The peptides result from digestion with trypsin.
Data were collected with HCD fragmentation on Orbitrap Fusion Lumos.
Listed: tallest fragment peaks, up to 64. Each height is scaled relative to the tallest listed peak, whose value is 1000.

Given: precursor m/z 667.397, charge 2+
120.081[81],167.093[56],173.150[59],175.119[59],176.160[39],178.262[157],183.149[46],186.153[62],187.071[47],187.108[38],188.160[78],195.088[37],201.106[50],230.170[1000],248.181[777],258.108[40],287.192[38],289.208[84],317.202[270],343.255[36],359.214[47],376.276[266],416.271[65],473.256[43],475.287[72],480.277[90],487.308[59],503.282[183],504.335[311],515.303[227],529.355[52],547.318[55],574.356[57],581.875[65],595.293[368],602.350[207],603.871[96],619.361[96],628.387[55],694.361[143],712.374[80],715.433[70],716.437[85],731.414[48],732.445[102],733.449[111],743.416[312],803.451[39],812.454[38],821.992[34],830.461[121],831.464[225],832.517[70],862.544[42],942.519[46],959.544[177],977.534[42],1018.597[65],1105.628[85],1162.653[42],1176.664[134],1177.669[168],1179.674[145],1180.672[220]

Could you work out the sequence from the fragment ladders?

The neutral mass of the precursor (m/z 667.397, 2+) is 1332.779 Da.

Series: y; read from: C-terminus; start: water plus a proton (19.018):
y1 376.276: +357.258 = K(+229.16)
y2 504.335: +128.059 = Q
y3 619.361: +115.026 = D
y4 732.445: +113.084 = L/I
From the end of the y ladder to the whole peptide (MH+): 601.34 = an unread stretch

From the N-terminus, the b series, with one proton (1.007) as its origin:
b1 317.202: +316.195 = S with the terminal +229.16
b2 503.282: +186.080 = W
b3 602.350: +99.068 = V
b4 715.433: +113.083 = L/I
b5 830.461: +115.028 = D
Remaining mass between the last b ion and MH+ - H2O: 485.32 = a gap that could be K(+229.16) + Q

The match is (tmt)-SWVIDQK(tmt) (calculated mass 1332.781 Da). Caveat: nothing in these steps tells L from I.

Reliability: 99%
Assignments: [(230.170, "cleaved tag"), (289.208, "a1+"), (317.202, "b1+"), (376.276, "y1+"), (475.287, "a2+"), (487.308, "y2-NH3+"), (503.282, "b2+"), (504.335, "y2+"), (574.356, "a3+"), (602.350, "b3+"), (619.361, "y3+"), (715.433, "b4+"), (732.445, "y4+"), (812.454, "b5-H2O+"), (830.461, "b5+")]